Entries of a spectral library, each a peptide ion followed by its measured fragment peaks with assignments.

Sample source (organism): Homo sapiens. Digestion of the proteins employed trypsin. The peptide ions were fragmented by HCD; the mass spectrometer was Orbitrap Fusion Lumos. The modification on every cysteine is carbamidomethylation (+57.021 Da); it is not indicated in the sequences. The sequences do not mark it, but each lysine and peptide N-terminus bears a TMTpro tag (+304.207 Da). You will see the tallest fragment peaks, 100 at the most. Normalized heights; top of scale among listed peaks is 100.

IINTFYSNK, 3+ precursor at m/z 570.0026
119.049 2
120.081 100 imm F
120.086 2
136.076 73 imm Y
153.066 2
157.061 2
170.092 3
178.086 2
178.400 2
178.403 5
178.409 69
198.087 9 internal-NT-H2O
202.082 3 internal-SN
203.117 8
216.097 3 internal-NT
221.128 5 internal-TF-CO
223.107 7 internal-YS-CO
228.134 3 internal-IN
230.170 9
231.112 5 internal-TF-H2O
233.180 3
249.123 4 internal-TF
251.102 5 internal-YS
283.144 7 internal-FY-CO
305.214 16 whole tag
311.138 2 internal-FY
311.171 2
318.188 2 y3-NH3++
323.215 2
350.737 9
351.728 2
356.221 3
359.743 2
364.735 18
373.740 10
388.288 19
390.303 11 a1
407.261 2
408.232 2 y4++
416.266 6
416.768 12
418.298 57 b1
421.259 3
421.760 7
424.272 8
424.765 4
430.765 2
433.273 3
450.254 2
451.320 41 y1
461.304 4
468.289 3
475.321 2
482.286 5
490.303 2
503.389 2 a2
519.347 2
531.382 51 b2
548.336 6 y2-NH3
548.368 2
565.363 43 y2
576.332 2
576.367 4
596.337 2
607.374 2
617.432 3 a3
626.394 3
634.384 5 y3-H2O
635.369 11 y3-NH3
644.422 2
645.426 64 b3
651.392 3
652.395 79 y3
662.380 3
663.364 2
676.440 2
695.407 3
702.446 10
702.484 4
705.429 2
718.478 10 a4
728.463 47 b4-H2O
745.468 2
746.473 78 b4
776.484 10
777.487 17
797.448 5 y4-H2O
798.434 5 y4-NH3
814.454 2
815.458 40 y4
834.419 2
847.536 2
848.524 2
849.516 2
865.546 10 a5
875.530 11 b5-H2O
893.541 31 b5
929.633 2
962.525 3 y5
1056.605 3 b6
Match probability: 99%

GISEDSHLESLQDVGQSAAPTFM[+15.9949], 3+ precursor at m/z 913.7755
110.071 12 imm H
120.081 12 imm F
166.053 38 y1
171.113 7 internal-PT-CO
178.407 60
178.414 4
181.097 19 internal-PT-H2O
199.108 11 internal-PT
230.170 4
244.093 4 internal-QD
249.123 15 y2-CH4SO
252.135 3
255.109 3
313.122 61 y2
315.117 3
328.166 16 internal-PTF-H2O
346.176 7 internal-PTF
362.236 4 b1
396.159 4 y3-H2O
414.170 8 y3
424.154 5
444.209 3 internal-SLQD
447.224 11 y4-CH4SO
451.321 5
475.320 7 b2
493.212 7 y4-H2O
501.762 9
506.755 6 b7-H2O++
511.222 100 y4
513.222 9
515.760 24 b7++
522.357 5
572.303 14 b8++
582.259 14 y5
635.350 3
636.823 31 b9++
648.353 6
671.334 17 b10-H2O++
671.836 21 b10-H2O++ 13C
680.339 19 b10++
680.841 24 b10++ 13C
691.395 3 b4
723.386 4
727.876 16 b11-H2O++
728.377 21 b11-H2O++ 13C
734.436 11
736.882 6 b11++
737.384 10 b11++ 13C
740.910 7
745.395 4
745.896 5
792.406 3
800.910 10 b12++
801.412 19 b12++ 13C
806.422 23 b5
849.445 5
849.918 9 b13-NH3++
858.424 48 b13++
858.925 92 b13++ 13C
875.443 4 b6-H2O
880.521 8
893.453 16 b6
894.459 17 b6 13C
899.453 4 b14-NH3++
907.958 13 b14++
908.460 29
911.472 3
936.470 9 b15++
936.970 18 b15++ 13C
944.982 4
945.484 7
946.515 11
948.512 5
987.001 3
991.991 3 b16-NH3++
1000.498 5 b16++
1000.999 13
1002.516 5 a7
1012.501 3 b7-H2O
1027.003 5
1030.512 19 b7
1035.008 5 b17-H2O++
1035.509 13 b17-NH3++
1044.014 4 b17++
1044.515 9 b17++ 13C
1062.023 5
1070.526 4 b18-H2O++
1071.028 9 b18-NH3++
1080.032 5
1115.551 4
1143.595 9 b8
1144.597 9 b8 13C
1272.637 10 b9
1273.640 12 b9 13C
1342.661 3
1359.671 4 b10
1360.672 5 b10 13C
1455.742 4
1473.757 4
1716.836 4
Match probability: 99%

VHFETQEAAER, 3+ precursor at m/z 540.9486
110.071 59 imm H
116.071 1
120.081 63 imm F
158.092 5 y1-NH3
175.119 26 y1
178.408 55
178.414 1
185.092 1
195.076 2
201.087 2 internal-EA
212.103 2 internal-TQ-H2O
213.087 2
226.118 2
230.113 7 internal-TQ
230.170 2
233.180 1
249.123 9 internal-FE-CO
249.180 3
257.140 3 internal-HF-CO
257.177 15
258.108 1 internal-QE
269.124 3
270.673 1
271.175 73 b2++
277.118 8 internal-FE
285.134 6 internal-HF
287.135 5 y2-NH3
304.162 4 y2
305.214 7 whole tag
312.119 3
323.135 1
330.712 6
338.183 3
340.162 1
341.145 4 internal-ETQ-H2O
343.167 3 y6-H2O++
344.709 17 b3++
358.172 4 y3-NH3
359.156 3 internal-ETQ
363.655 2
375.199 10 y3
376.288 18 a1
378.166 2 internal-FET
395.233 9
396.166 3 internal-HFE-H2O
403.281 2
404.283 100 b1
409.230 25 b4++
414.177 2 internal-HFE
429.209 2 y4-NH3
430.194 3 internal-TQEA
437.740 1
446.236 30 y4
446.257 1
450.749 11 b5-H2O++
459.262 2
459.755 6 b5++
468.267 3
483.220 1
497.352 1
513.347 14 a2
514.777 1 b6-H2O++
523.783 4 b6++
534.945 2 parent-H2O+++
535.279 5
557.268 5 y5-H2O
575.278 31 y5
579.798 2
588.305 3 b7++
588.806 5
600.775 2
609.281 6 y10++
609.783 7 y10++ 13C
623.823 2 b8++
660.417 2 a3
685.327 3 y6-H2O
686.311 11 y6-NH3
688.410 3 b3
703.336 26 y6
733.361 2
743.333 2
751.335 1
760.357 4
769.347 1
786.374 4 y7-H2O
787.367 3
789.459 1 a4
804.384 51 y7
817.452 5 b4
898.392 2
900.490 2 b5-H2O
915.415 12 y8-H2O
933.426 37 y8
943.414 1
1044.469 2
1062.481 3 y9-H2O
1080.494 24 y9
1200.537 1 y10-NH3
1217.552 5 y10
1218.555 6 y10 13C
Match probability: 99%

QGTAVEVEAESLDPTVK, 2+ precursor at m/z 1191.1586
175.118 1
178.400 4
178.403 14
178.410 100
230.169 7
232.176 2
233.180 4
305.214 7 whole tag
381.227 1
388.288 1
405.278 3 a1
433.273 14 b1
440.282 3
444.282 1
451.320 30 y1
468.277 5
490.294 4 b2
495.283 2
550.388 8 y2
559.803 2
563.348 1 a3
569.324 1
591.342 9 b3
634.383 2 a4
651.435 3 y3
656.357 3
661.383 1
662.379 13 b4
704.464 1
730.478 3 y4-H2O
733.455 1 a5
734.456 2
742.451 1
748.488 63 y4
761.447 13 b5
769.441 2
770.444 2
840.478 2
841.481 2
862.496 2 a6
863.514 8 y5
890.490 16 b6
901.485 2
928.789 2
940.497 2
941.002 3
969.518 2
970.524 3
976.597 2 y6
989.558 11 b7
1063.632 4 y7
1064.633 5 y7 13C
1069.591 2
1108.064 1
1116.572 4
1118.600 9 b8
1119.603 10 b8 13C
1121.531 1
1150.583 3
1158.585 3
1159.589 30
1182.650 7 parent-NH3++
1188.629 1
1196.648 2
1249.591 3
1263.713 3 y9
1264.714 3 y9 13C
1318.680 6 b10
1319.685 7 b10 13C
1348.646 1
1364.688 1
1387.704 1 b11-H2O
1388.701 2
1392.747 2 y10
1393.756 3 y10 13C
1405.711 2 b11
1406.714 4
1476.690 2
1477.703 2
1478.698 3
1491.817 2 y11
1492.828 2 y11 13C
1501.788 3
1518.796 2 b12
1519.804 3 b12 13C
1548.739 3
1613.743 1
1615.802 2 b13-H2O
1616.813 3 b13-H2O 13C
1621.866 3
1633.824 16 b13
1634.827 26 b13 13C
1720.928 1
1749.853 2
1820.416 4
1849.891 1
1850.905 2
1931.982 1
1933.019 1
1950.049 2
Match probability: 99%

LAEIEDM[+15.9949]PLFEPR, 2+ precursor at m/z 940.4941
120.081 2 imm F
166.086 1
173.128 2
175.119 2 y1
178.397 1
178.400 3
178.404 29
178.410 91
178.416 4
183.149 2
184.203 1
184.538 1
185.092 1
199.072 1
199.787 1
201.123 1
211.144 3
229.155 1
230.170 5
232.176 1
233.180 2
255.145 8 y2-NH3
256.400 1
272.172 32 y2
305.214 7 whole tag
323.226 1
325.941 1
326.182 2
329.556 1
390.304 6 a1
401.215 1 y3
418.299 19 b1
451.320 4
489.336 8 b2
561.786 2
563.403 1
566.346 2
590.384 2 a3
618.378 12 b3
662.319 1
672.364 1
712.824 1
731.462 7 b4
756.403 8
758.419 9 y6
766.857 1
774.467 1
814.434 2
817.156 1
824.428 2
841.455 39 y7-CH4SO
860.505 5 b5
872.481 2
873.454 4
887.466 2
899.490 3
903.387 3
905.453 9 y7
908.494 100 parent-CH4SO++
908.926 2
929.323 3
931.486 3 parent-H2O++
932.982 2
933.692 1
947.535 7 a6
956.485 4 y8-CH4SO
975.531 25 b6
1058.569 6 b7-CH4SO
1085.525 4 y9-CH4SO
1122.565 5 b7
1198.606 8 y10-CH4SO
1262.604 3 y10
1268.708 2 b9-CH4SO
1327.653 6 y11-CH4SO
1391.657 2 y11
1398.687 12 y12-CH4SO
1415.774 4 b10-CH4SO
1462.688 5 y12
1511.775 2
1544.813 6 b11-CH4SO
1568.798 2
1583.810 2
1584.808 2
1586.814 5
1608.810 2 b11
1637.815 3
1641.811 2
1643.836 3
1653.846 8
1654.842 19
1655.841 24
1658.850 15
1660.858 27
1705.838 1
1717.839 3
1718.840 5
1723.855 5
1725.859 6
1821.426 4
1884.843 1
Match probability: 99%

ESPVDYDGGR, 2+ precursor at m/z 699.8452
136.076 3 imm Y
138.061 3
138.172 1
149.469 1
149.479 1
149.488 1
149.494 2
149.498 1
149.503 2
149.508 1
149.513 3
149.518 3
149.523 4
149.528 6
149.533 4
149.538 12
149.544 16
149.549 9
149.554 5
149.559 6
149.565 4
149.570 3
149.575 2
149.579 2
149.584 2
149.589 1
149.594 2
149.599 1
149.604 1
149.619 1
149.629 1
158.092 5 y1-NH3
175.119 7 y1
178.410 7
215.114 1 y2-NH3
230.170 6
232.140 1 y2
233.180 1
251.103 1
254.125 1
272.135 5 y3-NH3
289.162 69 y3
305.215 2 whole tag
312.156 1 internal-PVD
369.152 1
387.162 3 y4-NH3
399.188 2 internal-SPVD
404.189 3 y4
406.263 2 a1
434.257 14 b1
493.295 2 a2
521.289 12 b2
550.226 2 y5-NH3
567.252 52 y5
590.246 2 internal-PVDYD
665.253 2 y6-NH3
678.834 1
682.279 2 y6
689.416 3 a4
690.839 3 parent-H2O++
717.411 6 b4
832.437 25 b5
861.373 1 y8-NH3
878.400 10 y8
947.422 1 y9-H2O
954.406 1
965.432 19 y9
995.500 2 b6
1094.474 2
1110.527 19 b7
1151.495 1
1166.509 2
1167.542 2 b8
1169.518 7
1182.527 1
1219.530 1
1220.522 4
1224.548 8
1225.538 11
1236.549 6
1237.546 15
1238.543 25
1241.558 18
1242.560 100
1265.538 1
1267.541 1
1269.554 1
1270.556 8
Match probability: 99%